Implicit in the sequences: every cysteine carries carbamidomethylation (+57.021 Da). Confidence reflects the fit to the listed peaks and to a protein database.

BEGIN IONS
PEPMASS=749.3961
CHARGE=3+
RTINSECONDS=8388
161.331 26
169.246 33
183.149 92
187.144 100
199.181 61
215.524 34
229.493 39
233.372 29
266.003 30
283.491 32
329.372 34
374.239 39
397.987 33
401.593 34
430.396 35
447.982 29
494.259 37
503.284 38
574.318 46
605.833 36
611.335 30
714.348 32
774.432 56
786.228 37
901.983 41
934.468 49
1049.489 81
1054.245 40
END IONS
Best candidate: IGIVSQEPILFDCSIAENIK 0.90
Modified residues: only the fixed ones; Molecular formula: C100H164N24O32S; Matched intensity: 26%; Protein match: Bile salt export pump (ABCB11, A0A671Y7U9); Position in protein: 1188-1207; Observed mass: 2245.166 Da
Ions assigned:
374.239,y3
503.284,y4
574.318,y5
774.432,y7
934.468,y8
1049.489,y9

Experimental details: Sample source (organism): Sparus aurata. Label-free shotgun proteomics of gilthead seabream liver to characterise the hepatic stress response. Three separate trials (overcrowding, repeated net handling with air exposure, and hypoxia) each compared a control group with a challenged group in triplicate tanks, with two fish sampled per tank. The protein sample was treated with trypsin for digestion. The measurements were made on Q Exactive.